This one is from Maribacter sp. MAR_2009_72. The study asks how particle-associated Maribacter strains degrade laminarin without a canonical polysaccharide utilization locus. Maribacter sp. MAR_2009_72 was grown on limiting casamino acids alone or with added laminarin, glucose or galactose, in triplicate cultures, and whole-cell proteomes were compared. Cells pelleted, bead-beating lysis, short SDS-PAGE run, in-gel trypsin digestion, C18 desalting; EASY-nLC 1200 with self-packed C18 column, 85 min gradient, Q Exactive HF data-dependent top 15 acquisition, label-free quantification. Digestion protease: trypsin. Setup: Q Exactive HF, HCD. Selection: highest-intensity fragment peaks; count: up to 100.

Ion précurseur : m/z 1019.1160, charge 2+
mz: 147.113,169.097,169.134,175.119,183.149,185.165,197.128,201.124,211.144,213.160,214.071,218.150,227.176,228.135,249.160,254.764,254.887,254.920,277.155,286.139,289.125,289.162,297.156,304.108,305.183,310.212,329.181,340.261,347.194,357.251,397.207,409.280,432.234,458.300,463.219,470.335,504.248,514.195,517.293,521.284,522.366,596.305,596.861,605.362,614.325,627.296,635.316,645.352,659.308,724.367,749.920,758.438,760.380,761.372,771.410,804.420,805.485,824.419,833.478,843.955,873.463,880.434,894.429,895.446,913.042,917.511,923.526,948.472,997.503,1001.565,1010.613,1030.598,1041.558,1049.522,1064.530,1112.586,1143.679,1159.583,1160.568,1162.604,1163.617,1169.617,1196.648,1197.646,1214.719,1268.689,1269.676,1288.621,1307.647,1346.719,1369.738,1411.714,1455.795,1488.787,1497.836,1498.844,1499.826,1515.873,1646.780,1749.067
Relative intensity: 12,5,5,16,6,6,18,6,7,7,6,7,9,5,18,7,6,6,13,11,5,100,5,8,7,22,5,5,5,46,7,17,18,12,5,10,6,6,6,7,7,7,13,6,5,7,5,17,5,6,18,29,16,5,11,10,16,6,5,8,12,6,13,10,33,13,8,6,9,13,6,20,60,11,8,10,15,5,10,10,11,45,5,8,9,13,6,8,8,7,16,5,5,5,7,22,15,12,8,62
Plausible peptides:
1. VIPVIPPELRPLVPLDGGR, 0.99
Share of listed intensity explained: 32% | Neutral mass: 2036.217 Da | Order not fixed by the main ion series: V1-I2, P6-E8, L9-R10, P11-V13, P14-D16
What each peak is: 175.119: y1; 185.165: a2; 213.160: b2; 286.139: internal-LDG; 289.162: y3; 310.212: b3; 409.280: b4; 522.366: b5; 596.861: y11^2+; 614.325: y6; 749.920: y14-NH3^2+; 758.438: y14^2+; 913.042: y17^2+; 923.526: y9; 1010.613: parent-NH3^2+; 1497.836: y14-H2O; 1498.844: y14-NH3; 1515.873: y14; 1749.067: b16